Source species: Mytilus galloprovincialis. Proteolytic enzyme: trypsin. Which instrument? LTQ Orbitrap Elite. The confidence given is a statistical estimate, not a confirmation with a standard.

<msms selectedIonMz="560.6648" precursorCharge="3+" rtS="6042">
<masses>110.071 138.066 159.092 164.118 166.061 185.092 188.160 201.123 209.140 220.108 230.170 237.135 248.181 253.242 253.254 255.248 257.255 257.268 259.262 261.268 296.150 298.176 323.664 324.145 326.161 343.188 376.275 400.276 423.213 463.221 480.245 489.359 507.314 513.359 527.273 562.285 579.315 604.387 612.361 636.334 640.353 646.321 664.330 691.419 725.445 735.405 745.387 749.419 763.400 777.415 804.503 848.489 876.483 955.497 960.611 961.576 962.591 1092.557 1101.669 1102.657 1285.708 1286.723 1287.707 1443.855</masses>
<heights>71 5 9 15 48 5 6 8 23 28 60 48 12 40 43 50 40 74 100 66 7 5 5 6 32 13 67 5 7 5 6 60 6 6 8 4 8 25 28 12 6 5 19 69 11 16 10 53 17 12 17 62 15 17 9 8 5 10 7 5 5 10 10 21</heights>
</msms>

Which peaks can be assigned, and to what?
376.275 is y1 +K[+229.1629] | 489.359 is y2 +L | 604.387 is y3 +D | 691.419 is y4 +S | 804.503 is y5 +I | 1101.669 is y8 +PSI | 1443.855 is y10 +WR | 237.135 is b2 +VH | 423.213 is b3 +W | 579.315 is b4 +R | 763.400 is b6 +PS | 876.483 is b7 +I | 562.285 is b4-NH3 | 745.387 is b6-H2O | 209.140 is a2 | 735.405 is a6 | 848.489 is a7 | 298.176 is internal PSI | 480.245 is internal HWR | 527.273 is internal WRPS | 110.071 is H immonium | 159.092 is W immonium | 230.170 is tag ion

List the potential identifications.
VHWRPSIISDLK[+229.1629] (0.99)

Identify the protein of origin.
VWFD domain-containing protein (MGAL_10B092382A, A0A8B6HNF8), residues 2263 to 2274 (not unique: other genes encoding it, 2).

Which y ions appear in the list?
y1, y2, y3, y4, y5, y8 and y10.

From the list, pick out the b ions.
b2, b3, b4, b6 and b7.